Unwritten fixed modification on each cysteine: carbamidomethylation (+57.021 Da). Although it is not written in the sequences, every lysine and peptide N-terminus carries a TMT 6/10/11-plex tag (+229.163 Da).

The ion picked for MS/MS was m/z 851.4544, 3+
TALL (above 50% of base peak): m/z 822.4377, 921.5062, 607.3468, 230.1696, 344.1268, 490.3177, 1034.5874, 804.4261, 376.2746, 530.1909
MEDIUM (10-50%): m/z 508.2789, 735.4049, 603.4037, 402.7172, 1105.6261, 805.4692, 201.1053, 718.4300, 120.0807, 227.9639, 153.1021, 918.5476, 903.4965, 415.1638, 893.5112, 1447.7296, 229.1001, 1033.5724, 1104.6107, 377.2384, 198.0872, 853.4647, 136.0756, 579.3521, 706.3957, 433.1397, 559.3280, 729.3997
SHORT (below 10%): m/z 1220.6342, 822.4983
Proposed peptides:
1. FMVQSVLAPMDADLSDLNK - confident, 99%
Mods: only the fixed ones | Molecular formula: C107[13C]8H188N24[15N]2O34S2 | Precursor mass error: -0.7 ppm | Intensity explained: 86% | Backbone bonds with an ion: 16 of 18 | Precursor neutral mass: 2551.341 Da
Assignments:
y1: 376.27
y2: 490.32
y3: 603.40
y4: 718.43
y5: 805.47
y6: 918.55
y7: 1033.57
y8: 1104.61
y11: 1447.73
b1: 377.24
b2: 508.28
b3: 607.35
b4: 735.40
b5: 822.44
b6: 921.51
b7: 1034.59
b8: 1105.63
b5-18: 804.43
b6-18: 903.50
a3: 579.35
a6: 893.51
internal PM-28: 201.11
internal PM: 229.10
internal PMD: 344.13
internal APMD: 415.16
internal MDAD: 433.14
internal PMDAD: 530.19
immonium F: 120.08
cleaved tag: 230.17

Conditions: The biological source of the sample is Drosophila melanogaster. Experimental condition: material: embryos; time: 18-24 h after egg laying; extract: anti-HA immunoprecipitation; mixed conditions: BRWD3-HA IP and Oregon-R control IP, 3 replicates each. For digestion, trypsin was used. Spectra from Orbitrap Fusion, fragmentation method HCD.